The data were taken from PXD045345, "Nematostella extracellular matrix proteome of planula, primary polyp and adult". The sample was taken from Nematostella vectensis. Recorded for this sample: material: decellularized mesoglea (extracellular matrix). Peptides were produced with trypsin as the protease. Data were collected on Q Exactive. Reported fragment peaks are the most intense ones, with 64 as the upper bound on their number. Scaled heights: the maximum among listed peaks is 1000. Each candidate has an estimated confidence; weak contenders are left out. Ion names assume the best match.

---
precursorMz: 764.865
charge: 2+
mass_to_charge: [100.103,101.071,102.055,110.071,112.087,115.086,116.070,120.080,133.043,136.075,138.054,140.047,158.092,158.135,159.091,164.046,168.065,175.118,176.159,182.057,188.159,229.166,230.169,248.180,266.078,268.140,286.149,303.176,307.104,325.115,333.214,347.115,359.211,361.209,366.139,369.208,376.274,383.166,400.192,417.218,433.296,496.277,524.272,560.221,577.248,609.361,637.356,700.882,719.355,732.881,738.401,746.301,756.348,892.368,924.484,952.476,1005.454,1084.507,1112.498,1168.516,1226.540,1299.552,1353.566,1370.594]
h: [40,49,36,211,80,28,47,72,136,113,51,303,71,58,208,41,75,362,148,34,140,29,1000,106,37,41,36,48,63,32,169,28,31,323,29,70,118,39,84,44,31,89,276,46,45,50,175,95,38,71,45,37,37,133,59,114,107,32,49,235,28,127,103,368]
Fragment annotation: {"101.07": "imm(Q)", "102.06": "imm(E)", "112.09": "imm(R-NH3)", "133.04": "imm(C(cam))", "136.08": "imm(Y)", "158.09": "y1-NH3+", "159.09": "imm(W)", "175.12": "y1+", "230.17": "cleaved tag", "286.15": "y2-NH3+", "303.18": "y2+", "333.21": "a1+", "347.12": "WC[+57.0215] internal", "361.21": "b1+", "400.19": "y3-NH3+", "417.22": "y3+", "496.28": "a2+", "524.27": "b2+", "560.22": "y4-NH3+", "577.25": "y4+", "609.36": "a3+", "637.36": "b3+", "746.30": "y5-NH3+", "756.35": "precursor-NH3++", "892.37": "y6+", "924.48": "a5+", "952.48": "b5+", "1005.45": "y7+", "1084.51": "a6+", "1112.50": "b6+", "1168.52": "y8+", "1226.54": "b7+"}
Interpretation: [+229.1629]-MYIEWC[+57.0215]NQR - 0.99
PTMs: a TMT 6/10/11-plex tag on the N-terminus and carbamidomethylation on C6; Chemical formula: C64[13C]4H102N17[15N]O18S2; Calculated monoisotopic mass: 1527.7165 Da; Matched intensity: 61%; Cleavages seen: 7 of 8; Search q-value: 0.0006; Observed mass: 1527.715 Da